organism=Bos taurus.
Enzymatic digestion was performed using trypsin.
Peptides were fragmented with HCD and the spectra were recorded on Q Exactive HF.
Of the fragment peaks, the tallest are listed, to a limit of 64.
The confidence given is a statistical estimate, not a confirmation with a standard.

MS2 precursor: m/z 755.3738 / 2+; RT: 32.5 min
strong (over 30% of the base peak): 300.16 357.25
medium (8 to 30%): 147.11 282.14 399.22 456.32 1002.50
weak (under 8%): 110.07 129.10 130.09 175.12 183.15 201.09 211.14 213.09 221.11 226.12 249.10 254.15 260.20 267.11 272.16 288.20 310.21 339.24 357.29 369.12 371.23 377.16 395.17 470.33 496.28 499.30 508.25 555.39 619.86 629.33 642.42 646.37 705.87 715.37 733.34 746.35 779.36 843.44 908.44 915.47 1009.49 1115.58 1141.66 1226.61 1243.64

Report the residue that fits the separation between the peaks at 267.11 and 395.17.
Gap of 128.06 observed, consistent with residue mass 128.06 for glutamine (Q).

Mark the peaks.
1002.50  y9
267.11  b2
915.47  y8
646.37  y5
395.17  b3
1115.58  y10
1243.64  y11
175.12  y1
249.10  b2-18
377.16  b3-18
629.33  y5-17
110.07  immonium H
1226.61  y11-17
508.25  b4
288.20  y2
499.30  y4

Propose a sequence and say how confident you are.
1. EHQISPGDFPNLR	99%

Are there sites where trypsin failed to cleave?
No.

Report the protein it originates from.
EH domain-containing protein 1 (EHD1, Q5E9R3), residues 345 to 357.

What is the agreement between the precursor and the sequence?
The calculated m/z equals 755.3759; accordingly, the error equals -2.7 ppm.